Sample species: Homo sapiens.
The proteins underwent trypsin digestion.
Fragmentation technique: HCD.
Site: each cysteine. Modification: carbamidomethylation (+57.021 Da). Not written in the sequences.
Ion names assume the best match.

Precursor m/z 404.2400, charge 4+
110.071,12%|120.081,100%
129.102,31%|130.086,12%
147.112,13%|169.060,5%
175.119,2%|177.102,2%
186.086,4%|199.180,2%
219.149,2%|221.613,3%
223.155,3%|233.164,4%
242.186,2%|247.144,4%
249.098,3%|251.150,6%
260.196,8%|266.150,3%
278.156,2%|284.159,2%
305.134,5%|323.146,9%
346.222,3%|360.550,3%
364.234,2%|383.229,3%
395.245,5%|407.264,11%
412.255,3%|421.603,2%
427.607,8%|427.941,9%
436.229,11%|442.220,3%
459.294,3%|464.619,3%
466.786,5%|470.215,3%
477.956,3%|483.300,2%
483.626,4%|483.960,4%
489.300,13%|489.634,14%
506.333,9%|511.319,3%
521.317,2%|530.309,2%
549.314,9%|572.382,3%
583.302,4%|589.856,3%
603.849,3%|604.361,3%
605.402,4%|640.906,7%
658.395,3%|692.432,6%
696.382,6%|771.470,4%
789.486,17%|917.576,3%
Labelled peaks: 147.112 = y1 +K, 260.196 = y2 +L, 407.264 = y3 +F, 506.333 = y4 +V, 605.402 = y5 +V, 692.432 = y6 +S, 789.486 = y7 +P, 395.245 = y7++, 917.576 = y8 +K, 459.294 = y8++, 572.382 = y10++ +LI, 640.906 = y11++ +H, 427.607 = y11+++, 489.300 = y13+++ +GQ, 470.215 = b4, 583.302 = b5 +L, 696.382 = b6 +I, 603.849 = b11++, 129.102 = y1-H2O, 130.086 = y1-NH3, 242.186 = y2-H2O, 771.470 = y7-H2O, 177.102 = a2, 442.220 = a4, 186.086 = GQ internal, 219.149 = VF-CO internal, 223.155 = HL-CO internal, 247.144 = VF internal, 251.150 = HL internal, 266.150 = PSV-H2O internal, 284.159 = PSV internal, 323.146 = GQH internal, 364.234 = HLI internal, 383.229 = PSVV internal, 412.255 = KPSV internal, 436.229 = GQHL internal, 110.071 = imm H, 120.081 = imm F, 427.941 = y11+++ M+1, 489.634 = y13+++ M+1
Plausible peptides: {"FGQHLIKPSVVFLK picked at isotope +1": 0.85}
Modified residues: none
Elemental formula: C79H125N19O17
Bonds covered: 12 of 13
Taxon: Homo sapiens
Neutral mass: 1612.931 Da (M+1 peak)
Order not fixed by the main ion series: G2-Q3